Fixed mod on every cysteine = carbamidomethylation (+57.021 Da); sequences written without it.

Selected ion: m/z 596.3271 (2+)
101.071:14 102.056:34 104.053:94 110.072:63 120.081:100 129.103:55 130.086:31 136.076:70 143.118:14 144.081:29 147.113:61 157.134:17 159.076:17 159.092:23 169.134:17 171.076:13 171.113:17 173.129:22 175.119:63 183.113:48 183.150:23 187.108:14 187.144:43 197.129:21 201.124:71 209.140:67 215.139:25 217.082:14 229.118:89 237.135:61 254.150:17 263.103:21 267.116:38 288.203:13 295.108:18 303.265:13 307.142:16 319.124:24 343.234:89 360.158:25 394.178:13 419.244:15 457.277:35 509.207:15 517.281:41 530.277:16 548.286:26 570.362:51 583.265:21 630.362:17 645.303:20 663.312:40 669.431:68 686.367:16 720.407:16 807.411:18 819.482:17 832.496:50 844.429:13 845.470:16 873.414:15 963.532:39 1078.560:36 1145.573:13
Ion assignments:
| m/z | ion |
|---|---|
| 147.113 | y1 |
| 343.234 | y3 |
| 457.277 | y4 |
| 570.362 | y5 |
| 669.431 | y6 |
| 832.496 | y7 |
| 963.532 | y8 |
| 1078.560 | y9 |
| 229.118 | b2 |
| 360.158 | b3 |
| 129.103 | y1-H2O |
| 130.086 | y1-NH3 |
| 201.124 | a2 |
| 394.178 | int(MYV) |
| 509.207 | int(DMYV) |
| 104.053 | imm M |
| 136.076 | imm Y |
Peptide: LDMYVLNPVK (99%)
Chemical formula: C55H90N12O15S; Monoisotopic mass: 1190.6369 Da; Mass error: +2.3 ppm; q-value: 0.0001; Protein: Microtubule-associated protein 1A (MAP1A, P78559); Taxon: Homo sapiens; Neutral mass: 1190.640 Da; Order taken from the database: P8-V9

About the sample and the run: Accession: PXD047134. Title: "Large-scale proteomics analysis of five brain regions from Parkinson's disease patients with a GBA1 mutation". Taxonomy: Homo sapiens. Experimental condition: material: brain tissue; clinical group: idiopathic Parkinson's disease. Proteins were proteolysed with trypsin. The fragmentation method was HCD, and the measurements were made on Q Exactive HF.